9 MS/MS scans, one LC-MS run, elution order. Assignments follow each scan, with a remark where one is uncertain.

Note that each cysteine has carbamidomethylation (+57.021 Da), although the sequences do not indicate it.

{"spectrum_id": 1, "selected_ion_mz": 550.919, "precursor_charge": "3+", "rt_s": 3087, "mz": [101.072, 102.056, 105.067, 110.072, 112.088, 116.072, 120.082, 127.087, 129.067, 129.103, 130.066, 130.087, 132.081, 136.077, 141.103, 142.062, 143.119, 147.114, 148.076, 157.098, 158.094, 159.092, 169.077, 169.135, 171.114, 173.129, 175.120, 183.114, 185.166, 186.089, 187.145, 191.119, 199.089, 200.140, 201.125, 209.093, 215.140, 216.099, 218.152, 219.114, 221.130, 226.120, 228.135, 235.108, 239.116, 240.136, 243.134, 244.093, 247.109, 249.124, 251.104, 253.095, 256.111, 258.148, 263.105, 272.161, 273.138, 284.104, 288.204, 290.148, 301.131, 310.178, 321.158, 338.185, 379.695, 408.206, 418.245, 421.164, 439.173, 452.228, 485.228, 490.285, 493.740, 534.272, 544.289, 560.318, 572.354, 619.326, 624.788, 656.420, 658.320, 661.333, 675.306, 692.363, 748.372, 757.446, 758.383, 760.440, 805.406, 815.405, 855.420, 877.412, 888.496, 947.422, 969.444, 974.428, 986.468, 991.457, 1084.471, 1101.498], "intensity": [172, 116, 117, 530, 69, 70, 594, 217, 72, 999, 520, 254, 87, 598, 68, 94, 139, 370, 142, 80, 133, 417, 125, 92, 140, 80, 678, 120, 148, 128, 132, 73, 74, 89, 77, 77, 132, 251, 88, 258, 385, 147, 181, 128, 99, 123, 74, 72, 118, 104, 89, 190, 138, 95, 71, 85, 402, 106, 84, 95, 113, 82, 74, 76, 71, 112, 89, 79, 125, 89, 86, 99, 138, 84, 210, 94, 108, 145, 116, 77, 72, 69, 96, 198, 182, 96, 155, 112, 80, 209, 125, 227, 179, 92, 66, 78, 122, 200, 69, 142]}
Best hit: NWTFDGNGPNEKDR with an M+1 precursor (99%)
From protein: Squalene synthase ERG9 (ERG9, A0A1D8PI71) | Location: 107-120 | Organism: Candida albicans
Interpreted peaks: 102.056 Imm-E; 112.088 Imm-R-NH3; 120.082 Imm-F; 158.094 y1-NH3; 159.092 Imm-W; 175.120 y1; 273.138 a2; 284.104 b2-NH3; 290.148 y2; 301.131 b2; 379.695 y6²⁺; 408.206 y7²⁺; 418.245 y3; 485.228 y9-NH3²⁺; 493.740 y9²⁺; 624.788 y11²⁺; 661.333 y5; 675.306 y12²⁺; 758.383 y6; 815.405 y7; 969.444 y9-NH3; 986.468 y9; 1084.471 y10-NH3; 1101.498 y10

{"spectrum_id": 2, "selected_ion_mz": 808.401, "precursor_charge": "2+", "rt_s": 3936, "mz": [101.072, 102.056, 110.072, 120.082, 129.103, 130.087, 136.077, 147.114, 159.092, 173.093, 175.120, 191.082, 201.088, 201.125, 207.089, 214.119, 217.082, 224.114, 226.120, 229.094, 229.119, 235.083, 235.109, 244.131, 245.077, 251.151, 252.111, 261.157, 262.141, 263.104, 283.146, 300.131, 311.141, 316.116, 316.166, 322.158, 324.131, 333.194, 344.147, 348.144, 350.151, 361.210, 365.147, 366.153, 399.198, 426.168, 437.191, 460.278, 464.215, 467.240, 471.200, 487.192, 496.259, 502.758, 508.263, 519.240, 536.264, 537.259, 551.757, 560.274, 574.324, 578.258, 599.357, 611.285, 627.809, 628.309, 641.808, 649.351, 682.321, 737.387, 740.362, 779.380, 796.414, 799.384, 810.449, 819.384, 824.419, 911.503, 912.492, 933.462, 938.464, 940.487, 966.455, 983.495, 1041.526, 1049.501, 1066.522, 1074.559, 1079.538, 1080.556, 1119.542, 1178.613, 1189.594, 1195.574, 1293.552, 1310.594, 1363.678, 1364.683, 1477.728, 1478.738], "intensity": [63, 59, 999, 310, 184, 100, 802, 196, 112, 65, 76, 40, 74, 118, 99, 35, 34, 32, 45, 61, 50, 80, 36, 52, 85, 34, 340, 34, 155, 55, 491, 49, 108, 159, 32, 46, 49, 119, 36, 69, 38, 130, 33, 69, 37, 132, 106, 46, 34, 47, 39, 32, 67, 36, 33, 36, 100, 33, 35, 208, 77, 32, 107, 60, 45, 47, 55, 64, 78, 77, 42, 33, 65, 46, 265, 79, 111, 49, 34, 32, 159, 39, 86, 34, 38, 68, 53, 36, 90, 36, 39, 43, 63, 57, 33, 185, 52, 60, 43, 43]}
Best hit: HNNAVIFHADYWK with an M+1 precursor (99%)
From protein: calcium/calmodulin-dependent protein kinase (CMK2, Q59XV1) | Location: 248-260 | Organism: Candida albicans
Interpreted peaks: 110.072 Imm-H; 120.082 Imm-F; 129.103 y1-H2O; 130.087 y1-NH3; 136.077 Imm-Y; 147.114 y1; 159.092 Imm-W; 224.114 a2; 229.094 internal NN; 235.083 b2-NH3; 252.111 b2; 300.131 internal NNA; 316.166 y2-NH3; 322.158 internal YW-CO; 324.131 internal HAD; 333.194 y2; 348.144 b3-H2O; 350.151 internal YW; 366.153 b3; 437.191 b4; 467.240 b8²⁺; 471.200 internal FHAD; 496.259 y3; 502.758 b9²⁺; 508.263 a5; 519.240 b5-NH3; 536.264 b5; 551.757 b10-NH3²⁺; 560.274 b10²⁺; 611.285 y4; 641.808 b11²⁺; 649.351 b6; 682.321 y5; 779.380 b7-NH3; 796.414 b7; 799.384 prec-NH3²⁺; 819.384 y6; 933.462 b8; 966.455 y7; 1079.538 y8; 1119.542 b10; 1178.613 y9; 1363.678 y11; 1364.683 y11 M+1; 1477.728 y12; 1478.738 y12 M+1

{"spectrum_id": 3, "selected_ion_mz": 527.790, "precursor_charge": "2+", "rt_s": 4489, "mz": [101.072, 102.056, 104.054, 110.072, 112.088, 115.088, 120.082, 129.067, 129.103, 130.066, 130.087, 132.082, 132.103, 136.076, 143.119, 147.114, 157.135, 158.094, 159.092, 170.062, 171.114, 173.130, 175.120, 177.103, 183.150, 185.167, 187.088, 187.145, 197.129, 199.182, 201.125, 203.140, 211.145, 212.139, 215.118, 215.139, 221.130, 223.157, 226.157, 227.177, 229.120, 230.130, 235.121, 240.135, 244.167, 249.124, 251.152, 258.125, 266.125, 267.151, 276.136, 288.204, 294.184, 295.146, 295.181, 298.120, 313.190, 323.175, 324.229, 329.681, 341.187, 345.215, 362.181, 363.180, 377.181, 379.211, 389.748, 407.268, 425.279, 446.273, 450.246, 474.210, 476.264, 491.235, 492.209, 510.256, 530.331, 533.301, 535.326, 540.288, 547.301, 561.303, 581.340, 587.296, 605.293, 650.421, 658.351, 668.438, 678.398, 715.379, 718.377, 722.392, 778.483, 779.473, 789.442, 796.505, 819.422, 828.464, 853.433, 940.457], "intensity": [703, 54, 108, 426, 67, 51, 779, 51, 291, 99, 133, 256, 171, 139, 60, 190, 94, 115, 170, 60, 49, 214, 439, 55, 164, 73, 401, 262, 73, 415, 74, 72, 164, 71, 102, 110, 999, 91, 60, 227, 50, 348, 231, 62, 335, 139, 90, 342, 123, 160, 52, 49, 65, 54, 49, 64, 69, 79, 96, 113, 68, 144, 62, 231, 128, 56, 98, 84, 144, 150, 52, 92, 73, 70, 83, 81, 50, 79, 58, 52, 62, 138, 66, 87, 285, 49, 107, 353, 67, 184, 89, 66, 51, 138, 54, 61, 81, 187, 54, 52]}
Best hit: TFQPHQLAL (30%)
Interpreted peaks: 101.072 Imm-Q; 110.072 Imm-H; 120.082 Imm-F; 132.103 y1; 203.140 y2; 221.130 a2; 249.124 b2; 377.181 b3; 581.340 y5; 678.398 y6

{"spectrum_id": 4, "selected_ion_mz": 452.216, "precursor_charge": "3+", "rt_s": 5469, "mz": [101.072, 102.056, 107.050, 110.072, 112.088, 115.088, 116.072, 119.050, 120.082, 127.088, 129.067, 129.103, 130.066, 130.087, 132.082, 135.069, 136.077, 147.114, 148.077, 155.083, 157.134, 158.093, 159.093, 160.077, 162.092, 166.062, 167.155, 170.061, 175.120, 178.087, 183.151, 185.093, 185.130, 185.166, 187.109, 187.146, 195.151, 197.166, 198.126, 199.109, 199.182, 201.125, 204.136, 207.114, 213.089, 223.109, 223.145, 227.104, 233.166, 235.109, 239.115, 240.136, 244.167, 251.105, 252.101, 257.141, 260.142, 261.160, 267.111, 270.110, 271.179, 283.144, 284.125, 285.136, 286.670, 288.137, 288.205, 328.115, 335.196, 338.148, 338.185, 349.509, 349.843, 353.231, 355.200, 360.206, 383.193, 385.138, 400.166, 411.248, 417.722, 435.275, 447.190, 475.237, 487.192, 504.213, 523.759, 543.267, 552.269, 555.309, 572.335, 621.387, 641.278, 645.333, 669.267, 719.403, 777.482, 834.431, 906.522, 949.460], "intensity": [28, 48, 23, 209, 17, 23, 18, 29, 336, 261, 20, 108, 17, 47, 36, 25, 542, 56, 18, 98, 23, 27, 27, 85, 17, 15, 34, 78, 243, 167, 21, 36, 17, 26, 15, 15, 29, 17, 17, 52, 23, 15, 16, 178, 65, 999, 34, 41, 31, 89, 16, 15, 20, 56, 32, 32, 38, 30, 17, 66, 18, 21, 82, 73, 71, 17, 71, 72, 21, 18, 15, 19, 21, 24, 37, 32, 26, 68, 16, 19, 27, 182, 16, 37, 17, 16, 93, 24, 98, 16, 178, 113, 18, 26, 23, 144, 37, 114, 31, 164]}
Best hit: SYGPDDFHFLR with an M+1 precursor (99%)
From protein: Serine/threonine-protein kinase SCH9 (SCH9, Q5AHG6) | Location: 386-396 | Organism: Candida albicans
Interpreted peaks: 110.072 Imm-H; 112.088 Imm-R-NH3; 120.082 Imm-F; 127.088 internal GP-CO; 136.077 Imm-Y; 155.083 internal GP; 158.093 y1-NH3; 175.120 y1; 185.093 internal PD-CO; 213.089 internal PD; 223.109 a2; 233.166 internal FL-CO; 251.105 b2; 257.141 internal FH-CO; 261.160 internal FL; 270.110 internal GPD; 271.179 y2-NH3; 285.136 internal FH; 286.670 y4²⁺; 288.205 y2; 328.115 internal PDD; 349.509 y8³⁺; 349.843 y8³⁺ M+1; 360.206 y5²⁺; 385.138 internal GPDD; 400.166 internal DFH; 417.722 y6²⁺; 435.275 y3; 475.237 y7²⁺; 523.759 y8²⁺; 543.267 y9-H2O²⁺; 552.269 y9²⁺; 555.309 y4-NH3; 572.335 y4; 719.403 y5; 834.431 y6; 949.460 y7

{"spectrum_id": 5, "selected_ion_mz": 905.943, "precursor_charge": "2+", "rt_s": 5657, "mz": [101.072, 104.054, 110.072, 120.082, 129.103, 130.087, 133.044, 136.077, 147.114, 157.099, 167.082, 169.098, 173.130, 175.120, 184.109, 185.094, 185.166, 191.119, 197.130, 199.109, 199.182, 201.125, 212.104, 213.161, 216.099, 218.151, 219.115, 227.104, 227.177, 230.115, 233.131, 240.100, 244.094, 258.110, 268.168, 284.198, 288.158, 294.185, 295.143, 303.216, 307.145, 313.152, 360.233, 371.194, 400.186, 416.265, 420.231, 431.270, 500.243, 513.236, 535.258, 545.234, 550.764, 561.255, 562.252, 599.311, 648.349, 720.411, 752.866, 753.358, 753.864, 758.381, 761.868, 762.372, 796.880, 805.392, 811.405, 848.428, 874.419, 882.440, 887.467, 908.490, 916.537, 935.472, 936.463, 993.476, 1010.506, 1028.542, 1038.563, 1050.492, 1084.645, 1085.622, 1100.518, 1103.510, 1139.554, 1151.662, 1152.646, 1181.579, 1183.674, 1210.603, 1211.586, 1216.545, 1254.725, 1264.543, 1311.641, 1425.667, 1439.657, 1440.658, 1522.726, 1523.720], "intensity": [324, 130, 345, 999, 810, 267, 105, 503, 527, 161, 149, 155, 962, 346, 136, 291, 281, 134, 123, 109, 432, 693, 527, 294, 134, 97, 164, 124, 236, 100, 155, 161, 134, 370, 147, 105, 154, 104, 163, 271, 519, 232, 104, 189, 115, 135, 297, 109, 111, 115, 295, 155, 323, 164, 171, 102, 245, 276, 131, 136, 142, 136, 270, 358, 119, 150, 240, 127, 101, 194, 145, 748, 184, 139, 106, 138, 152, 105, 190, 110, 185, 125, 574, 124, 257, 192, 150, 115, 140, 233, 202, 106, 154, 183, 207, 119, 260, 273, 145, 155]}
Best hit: TVSPNTAEQAYLDLCK with an M+1 precursor (99%)
From protein: Thymidylate synthase (TMP1, P12461) | Location: 2-17 | Organism: Candida albicans
Interpreted peaks: 101.072 Imm-Q; 129.103 y1-H2O; 130.087 y1-NH3; 133.044 Imm-C(cam); 136.077 Imm-Y; 147.114 y1; 173.130 a2; 201.125 b2; 288.158 b3; 295.143 internal PNT-H2O; 307.145 y2; 313.152 internal PNT; 400.186 internal SPNT; 420.231 y3; 513.236 internal PNTAE; 535.258 y4; 648.349 y5; 752.866 y13-H2O²⁺; 753.358 y13-NH3²⁺; 753.864 y13-NH3²⁺ M+1; 761.868 y13²⁺; 762.372 y13²⁺ M+1; 796.880 y14-NH3²⁺; 805.392 y14²⁺; 811.405 y6; 882.440 y7; 993.476 y8-NH3; 1010.506 y8; 1139.554 y9; 1311.641 y11; 1425.667 y12; 1522.726 y13; 1523.720 y13 M+1

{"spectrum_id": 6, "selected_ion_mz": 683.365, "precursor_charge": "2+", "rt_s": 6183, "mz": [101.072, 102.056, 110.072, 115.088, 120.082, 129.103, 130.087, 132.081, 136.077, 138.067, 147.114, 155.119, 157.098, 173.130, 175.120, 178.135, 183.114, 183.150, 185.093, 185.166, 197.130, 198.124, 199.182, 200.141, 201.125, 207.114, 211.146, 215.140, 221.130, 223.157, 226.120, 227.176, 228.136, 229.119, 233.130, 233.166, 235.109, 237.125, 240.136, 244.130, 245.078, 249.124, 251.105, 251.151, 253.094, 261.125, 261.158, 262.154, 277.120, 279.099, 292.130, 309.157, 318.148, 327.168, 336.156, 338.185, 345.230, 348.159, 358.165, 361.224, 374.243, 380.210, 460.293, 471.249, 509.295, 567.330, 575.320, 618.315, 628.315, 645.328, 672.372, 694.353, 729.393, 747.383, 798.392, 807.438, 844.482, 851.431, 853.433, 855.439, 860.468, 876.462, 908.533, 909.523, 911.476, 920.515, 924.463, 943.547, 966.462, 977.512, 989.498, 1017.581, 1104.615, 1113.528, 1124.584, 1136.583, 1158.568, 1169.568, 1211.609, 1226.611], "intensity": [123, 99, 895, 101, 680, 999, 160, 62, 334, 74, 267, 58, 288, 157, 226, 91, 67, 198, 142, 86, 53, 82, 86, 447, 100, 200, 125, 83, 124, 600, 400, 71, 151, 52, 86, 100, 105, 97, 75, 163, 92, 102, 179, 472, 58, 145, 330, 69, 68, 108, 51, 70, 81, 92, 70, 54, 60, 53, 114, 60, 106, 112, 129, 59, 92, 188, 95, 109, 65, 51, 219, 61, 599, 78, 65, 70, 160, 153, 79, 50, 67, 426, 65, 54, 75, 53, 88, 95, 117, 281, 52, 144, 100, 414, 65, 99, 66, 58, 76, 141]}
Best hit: YPSPLLNIEYR with an M+1 precursor (80%)
Interpreted peaks: 102.056 Imm-E; 136.077 Imm-Y; 175.120 y1; 233.130 a2; 261.125 b2; 338.185 y2; 348.159 b3; 509.295 y8²⁺; 694.353 y5; 807.438 y6; 920.515 y7; 1017.581 y8; 1104.615 y9

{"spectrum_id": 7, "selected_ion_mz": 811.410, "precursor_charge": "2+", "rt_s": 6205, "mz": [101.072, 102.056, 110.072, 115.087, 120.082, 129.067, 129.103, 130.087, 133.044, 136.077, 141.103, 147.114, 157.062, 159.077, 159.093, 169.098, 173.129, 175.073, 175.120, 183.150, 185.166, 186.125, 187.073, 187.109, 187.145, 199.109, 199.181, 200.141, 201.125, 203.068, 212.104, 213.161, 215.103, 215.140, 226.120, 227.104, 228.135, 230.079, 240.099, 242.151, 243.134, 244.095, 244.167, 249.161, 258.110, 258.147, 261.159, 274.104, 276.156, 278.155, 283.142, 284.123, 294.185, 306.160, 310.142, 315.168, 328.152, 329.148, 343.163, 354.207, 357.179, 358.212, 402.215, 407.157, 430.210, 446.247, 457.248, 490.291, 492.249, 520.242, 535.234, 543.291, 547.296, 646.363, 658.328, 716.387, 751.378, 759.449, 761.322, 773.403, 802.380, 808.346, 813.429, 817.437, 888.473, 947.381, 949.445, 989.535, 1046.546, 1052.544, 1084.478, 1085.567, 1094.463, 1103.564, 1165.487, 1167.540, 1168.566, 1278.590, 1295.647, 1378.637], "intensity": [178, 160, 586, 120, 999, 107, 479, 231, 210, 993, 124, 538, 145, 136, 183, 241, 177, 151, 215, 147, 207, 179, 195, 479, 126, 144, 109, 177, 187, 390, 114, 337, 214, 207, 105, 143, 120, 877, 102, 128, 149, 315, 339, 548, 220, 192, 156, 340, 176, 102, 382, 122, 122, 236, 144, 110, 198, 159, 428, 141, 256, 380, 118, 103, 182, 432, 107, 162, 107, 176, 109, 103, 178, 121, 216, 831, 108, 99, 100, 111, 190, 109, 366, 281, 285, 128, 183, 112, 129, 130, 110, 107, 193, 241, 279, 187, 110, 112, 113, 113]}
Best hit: DVSSTGEWIVTPAMK with an M+1 precursor (90%)
From protein: Cta3p (CTA3, A0A1D8PF53) | Location: 281-295 | Organism: Candida albicans
Interpreted peaks: 102.056 Imm-E; 129.103 y1-H2O; 130.087 y1-NH3; 147.114 y1; 159.093 Imm-W; 187.109 a2; 215.103 b2; 278.155 y2; 284.123 b3-H2O; 446.247 y4; 547.296 y5; 646.363 y6; 759.449 y7

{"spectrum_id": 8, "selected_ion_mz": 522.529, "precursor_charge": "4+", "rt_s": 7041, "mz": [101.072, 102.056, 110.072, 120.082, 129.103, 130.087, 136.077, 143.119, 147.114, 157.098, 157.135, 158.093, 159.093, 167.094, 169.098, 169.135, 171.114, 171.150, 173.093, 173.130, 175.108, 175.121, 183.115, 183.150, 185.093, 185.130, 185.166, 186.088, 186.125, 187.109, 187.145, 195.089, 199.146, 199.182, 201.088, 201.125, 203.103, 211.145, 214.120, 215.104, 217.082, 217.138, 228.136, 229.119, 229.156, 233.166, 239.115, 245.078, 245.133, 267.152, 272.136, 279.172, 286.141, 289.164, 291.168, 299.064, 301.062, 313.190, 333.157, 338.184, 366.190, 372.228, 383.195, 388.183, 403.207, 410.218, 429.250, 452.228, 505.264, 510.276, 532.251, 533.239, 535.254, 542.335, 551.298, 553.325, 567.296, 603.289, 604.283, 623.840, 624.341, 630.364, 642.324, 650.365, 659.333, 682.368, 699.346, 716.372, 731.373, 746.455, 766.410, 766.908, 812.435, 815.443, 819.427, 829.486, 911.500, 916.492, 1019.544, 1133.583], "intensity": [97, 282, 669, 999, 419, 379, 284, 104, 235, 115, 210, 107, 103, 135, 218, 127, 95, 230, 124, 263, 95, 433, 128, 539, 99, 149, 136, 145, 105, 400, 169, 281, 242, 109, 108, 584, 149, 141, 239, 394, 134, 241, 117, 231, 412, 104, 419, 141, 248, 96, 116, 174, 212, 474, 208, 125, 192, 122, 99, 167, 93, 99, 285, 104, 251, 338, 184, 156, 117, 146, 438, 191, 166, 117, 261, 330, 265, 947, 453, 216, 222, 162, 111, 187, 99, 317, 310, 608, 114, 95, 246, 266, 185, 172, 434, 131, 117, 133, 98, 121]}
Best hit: VDEPIGDILNSIHEGHIAR with an M+2 precursor (99%)
Interpreted peaks: 102.056 Imm-E; 110.072 Imm-H; 158.093 y1-NH3; 175.121 y1; 187.109 a2; 215.104 b2; 286.141 internal IGD; 338.184 internal SIH; 383.195 internal PIGD; 410.218 y7²⁺; 452.228 internal NSIH; 510.276 y9²⁺; 553.325 y5; 567.296 y10²⁺; 623.840 y11²⁺; 624.341 y17³⁺; 682.368 y6; 766.410 y14²⁺; 766.908 y14²⁺ M+1; 819.427 y7; 1019.544 y9; 1133.583 y10

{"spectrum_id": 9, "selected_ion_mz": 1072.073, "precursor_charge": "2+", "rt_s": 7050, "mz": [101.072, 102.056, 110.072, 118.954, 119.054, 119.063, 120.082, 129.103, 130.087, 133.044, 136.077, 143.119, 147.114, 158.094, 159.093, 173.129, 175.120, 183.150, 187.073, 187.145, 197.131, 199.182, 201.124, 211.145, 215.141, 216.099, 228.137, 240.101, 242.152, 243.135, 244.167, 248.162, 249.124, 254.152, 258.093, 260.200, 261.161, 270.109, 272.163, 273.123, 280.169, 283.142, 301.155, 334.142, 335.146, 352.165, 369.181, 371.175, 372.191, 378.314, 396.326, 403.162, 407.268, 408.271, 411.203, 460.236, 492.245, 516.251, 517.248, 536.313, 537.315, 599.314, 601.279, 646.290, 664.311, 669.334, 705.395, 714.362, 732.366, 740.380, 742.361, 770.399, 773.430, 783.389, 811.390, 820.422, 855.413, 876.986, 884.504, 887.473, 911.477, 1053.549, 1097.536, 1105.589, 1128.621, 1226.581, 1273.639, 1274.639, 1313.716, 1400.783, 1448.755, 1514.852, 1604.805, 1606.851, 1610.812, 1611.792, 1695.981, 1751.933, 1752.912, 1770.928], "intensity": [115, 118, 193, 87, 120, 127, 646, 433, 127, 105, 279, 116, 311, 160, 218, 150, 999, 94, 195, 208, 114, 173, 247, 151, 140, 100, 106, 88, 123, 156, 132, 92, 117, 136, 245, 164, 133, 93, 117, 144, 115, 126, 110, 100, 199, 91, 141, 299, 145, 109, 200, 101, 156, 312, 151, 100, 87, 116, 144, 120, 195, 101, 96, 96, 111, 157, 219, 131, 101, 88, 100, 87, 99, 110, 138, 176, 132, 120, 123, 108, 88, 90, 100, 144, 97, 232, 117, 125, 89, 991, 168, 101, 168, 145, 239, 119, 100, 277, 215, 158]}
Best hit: VSNAPCIPVVATIDIGTTSAR with an M+1 precursor (90%)
From protein: glycerol kinase (GUT1, Q59KQ1) | Location: 5-25 | Organism: Candida albicans
Interpreted peaks: 133.044 Imm-C(cam); 158.094 y1-NH3; 175.120 y1; 254.152 internal VAT-H2O; 272.163 internal VAT; 273.123 internal SNA; 283.142 b3-H2O; 301.155 b3; 371.175 internal PCI; 372.191 b4; 705.395 y7; 714.362 a7; 742.361 b7; 820.422 y8; 1105.589 y11; 1400.783 y14

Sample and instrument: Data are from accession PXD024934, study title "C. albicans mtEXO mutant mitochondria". The analysed material came from Candida albicans. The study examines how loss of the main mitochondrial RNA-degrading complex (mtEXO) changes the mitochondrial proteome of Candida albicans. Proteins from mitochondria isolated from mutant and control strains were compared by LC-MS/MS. The sample: material: isolated mitochondria; extract: FASP trypsin digest. The digestion used trypsin. The peptide ions were fragmented by HCD; the mass spectrometer was LTQ Orbitrap Elite.